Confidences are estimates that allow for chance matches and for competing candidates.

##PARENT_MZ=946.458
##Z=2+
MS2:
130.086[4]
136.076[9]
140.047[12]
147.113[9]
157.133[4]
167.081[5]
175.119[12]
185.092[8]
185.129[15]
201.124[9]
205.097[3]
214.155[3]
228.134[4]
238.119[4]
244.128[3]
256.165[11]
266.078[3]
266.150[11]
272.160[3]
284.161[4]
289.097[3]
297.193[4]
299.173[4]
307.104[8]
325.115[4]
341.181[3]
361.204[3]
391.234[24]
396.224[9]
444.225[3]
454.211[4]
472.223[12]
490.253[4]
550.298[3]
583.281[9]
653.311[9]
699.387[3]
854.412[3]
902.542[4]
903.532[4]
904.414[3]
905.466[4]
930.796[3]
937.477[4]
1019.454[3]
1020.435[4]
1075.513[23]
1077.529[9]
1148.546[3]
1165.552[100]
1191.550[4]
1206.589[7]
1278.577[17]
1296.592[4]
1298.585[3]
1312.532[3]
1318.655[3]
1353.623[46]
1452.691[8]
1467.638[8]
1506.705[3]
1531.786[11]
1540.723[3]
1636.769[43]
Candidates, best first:
1) IAAPSVGMPC[Carbamidomethyl]AALYEVDK	90%
Share of listed intensity explained: 61% | Protein: Tudor domain-containing protein (NEMVEDRAFT_v1g245679, A7SJJ0) | Precursor neutral mass: 1890.901 Da | Residues whose order the peaks leave open: I1-A2, P4-S5, P9-L13, V16-D17
Ions assigned: y10 at 1165.55; y12 at 1353.62; y15 at 1636.77; y11-H2O at 1278.58; b2 at 185.13; int. PSVGM at 472.22; b3 at 256.17; int. PSV-H2O at 266.15; y5 at 653.31; y1 at 147.11; y10++ at 583.28; imm Y at 136.08; y13 at 1452.69; int. PS at 185.09; int. PS-H2O at 167.08; y1-NH3 at 130.09; prec-H2O++ at 937.48; int. PSV at 284.16; y4 at 490.25; y11 at 1296.59; a2 at 157.13; int. PSVG at 341.18; y3 at 361.20; y2-H2O at 244.13; y10-NH3 at 1148.55; y16++ at 854.41

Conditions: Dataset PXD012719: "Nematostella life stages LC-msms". This sample is of Nematostella vectensis origin. Cleaved with trypsin. Which instrument? Q Exactive. The peak lists were processed by MaxQuant, which moves fragments of known charge to their 1+ m/z.